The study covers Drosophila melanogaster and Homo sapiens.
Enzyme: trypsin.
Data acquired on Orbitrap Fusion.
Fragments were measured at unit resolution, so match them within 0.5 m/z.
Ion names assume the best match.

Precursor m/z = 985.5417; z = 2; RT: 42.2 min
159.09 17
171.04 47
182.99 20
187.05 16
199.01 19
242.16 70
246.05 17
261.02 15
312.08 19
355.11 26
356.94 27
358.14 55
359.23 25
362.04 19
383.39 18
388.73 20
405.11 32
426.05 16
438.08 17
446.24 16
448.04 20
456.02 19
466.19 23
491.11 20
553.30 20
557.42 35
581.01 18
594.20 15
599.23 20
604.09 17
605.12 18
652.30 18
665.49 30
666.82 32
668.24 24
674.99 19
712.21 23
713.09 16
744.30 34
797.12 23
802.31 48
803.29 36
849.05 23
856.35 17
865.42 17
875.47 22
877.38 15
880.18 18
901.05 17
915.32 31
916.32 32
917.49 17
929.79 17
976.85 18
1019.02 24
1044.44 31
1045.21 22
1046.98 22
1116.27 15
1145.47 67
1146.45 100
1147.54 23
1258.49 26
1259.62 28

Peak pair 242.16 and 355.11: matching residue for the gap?
The distance between the peaks is 112.95, which fits the residue mass of leucine or isoleucine (L/I), 113.08.

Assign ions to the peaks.
y3	405.11
y6	802.31
y7	915.32
y8	1044.44
y9	1145.47
y10	1258.49
y12++	744.30
b2	171.04
b3	242.16
b4	355.11
b6	599.23
b7	712.21
b5-H2O	466.19

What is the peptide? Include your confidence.
1. GLALEDIITELHLFVMR 99%

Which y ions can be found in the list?
y3, y6, y7, y8, y9, y10 and y12.

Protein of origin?
Activator 1 subunit 5 (RfC3, Q9VKW3, Drosophila melanogaster), residues 266 to 282.

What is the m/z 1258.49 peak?
Assignment for m/z 1258.49: y10, i.e. the last 10 residues (ITELHLFVMR), charge 1+.